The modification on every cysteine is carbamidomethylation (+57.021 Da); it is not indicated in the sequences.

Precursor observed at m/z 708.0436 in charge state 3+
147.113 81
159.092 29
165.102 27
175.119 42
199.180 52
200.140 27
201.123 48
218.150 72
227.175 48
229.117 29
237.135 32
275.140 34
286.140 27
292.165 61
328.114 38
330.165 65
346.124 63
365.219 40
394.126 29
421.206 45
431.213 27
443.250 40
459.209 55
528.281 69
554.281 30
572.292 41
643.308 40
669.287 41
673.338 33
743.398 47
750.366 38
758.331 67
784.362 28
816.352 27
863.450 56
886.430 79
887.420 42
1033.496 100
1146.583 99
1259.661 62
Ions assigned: 147.113 (y1 +K); 218.150 (y2 +A); 365.219 (y3 +F); 528.281 (y4 +Y); 643.308 (y5 +D); 758.331 (y6 +D); 886.430 (y7 +K); 1033.496 (y8 +F); 1146.583 (y9 +L); 1259.661 (y10 +I); 292.165 (b2 +YK); 421.206 (b3 +E); 750.366 (b6 +TDL); 863.450 (b7 +L); 200.140 (y2-18); 201.123 (y2-17); 275.140 (b2-17); 199.180 (LL-28 internal); 227.175 (LL internal); 229.117 (DL internal); 328.114 (ETD-18 internal); 330.165 (TDL internal); 346.124 (ETD internal); 394.126 (DDY internal); 443.250 (TDLL internal); 459.209 (ETDL internal)
Interpretation: YKETDLLILFKDDYFAK
Reliability: 0.99
Mods: none; Formula: C102H152N20O29; Mass error: +2.6 ppm; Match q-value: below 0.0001; Source protein: Lupus La protein (SSB, P05455); Measured neutral mass: 2121.109 Da

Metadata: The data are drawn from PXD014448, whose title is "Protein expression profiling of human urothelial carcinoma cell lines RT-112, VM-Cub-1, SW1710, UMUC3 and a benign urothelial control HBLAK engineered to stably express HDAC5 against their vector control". The sample was taken from Homo sapiens. Experimental condition: strain: UM-UC-3; material: cultured cells; genotype: HDAC5 overexpression (lentiviral); health: urothelial carcinoma; medium: DMEM GlutaMAX with 10% fetal calf serum. Digestion enzyme: trypsin. Instrument: Q Exactive, HCD.